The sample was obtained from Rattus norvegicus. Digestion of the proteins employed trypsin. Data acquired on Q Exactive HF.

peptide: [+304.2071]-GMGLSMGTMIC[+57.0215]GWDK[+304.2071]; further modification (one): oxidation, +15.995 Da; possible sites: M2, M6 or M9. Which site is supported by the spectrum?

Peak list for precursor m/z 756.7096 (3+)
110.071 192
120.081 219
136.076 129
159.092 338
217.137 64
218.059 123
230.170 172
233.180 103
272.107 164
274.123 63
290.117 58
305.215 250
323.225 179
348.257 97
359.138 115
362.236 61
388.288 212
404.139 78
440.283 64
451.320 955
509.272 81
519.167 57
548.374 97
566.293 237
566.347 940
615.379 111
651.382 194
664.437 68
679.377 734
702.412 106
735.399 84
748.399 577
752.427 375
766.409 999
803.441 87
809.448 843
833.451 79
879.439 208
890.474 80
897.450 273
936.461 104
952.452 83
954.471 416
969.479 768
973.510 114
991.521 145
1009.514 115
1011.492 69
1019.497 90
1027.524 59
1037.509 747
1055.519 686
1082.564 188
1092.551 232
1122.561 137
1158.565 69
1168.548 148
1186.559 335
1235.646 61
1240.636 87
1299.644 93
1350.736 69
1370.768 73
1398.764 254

Ion(s) b3 at 566.293, b4 at 679.377 and b5 at 766.409: match for M2, no match for M6. ion(s): b4 at 679.377, b5 at 766.409 and b8 at 1055.519 | fits: M2 | does not fit: M9. The modification is on M2: [+304.2071]-GM[+15.9949]GLSMGTMIC[+57.0215]GWDK[+304.2071].

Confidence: 0.99
Fragment assignments:
766.409  b5
451.320  y1
566.347  y2
809.448  y4
969.479  y5
1037.509  b8-H2O
679.377  b4
1055.519  b8
748.399  b5-H2O
954.471  b7
752.427  y3
159.092  imm W
1186.559  b9
897.450  b6
305.215  whole tag
566.293  b3
879.439  b6-H2O
651.382  a4
1082.564  y6
272.107  internal MGT-H2O
1168.548  b9-H2O
991.521  b8-CH4SO
1122.561  b9-CH4SO
218.059  internal C[+57.0215]G
359.138  internal GWD
615.379  b4-CH4SO
702.412  b5-CH4SO
936.461  b7-H2O
1299.644  b10
735.399  y3-NH3
952.452  y5-NH3
509.272  b2
890.474  b7-CH4SO
833.451  b6-CH4SO
404.139  internal C[+57.0215]GW
1158.565  a9
274.123  internal IC[+57.0215]
1235.646  b10-CH4SO
362.236  b1
1027.524  a8
290.117  internal MGT
519.167  internal C[+57.0215]GWD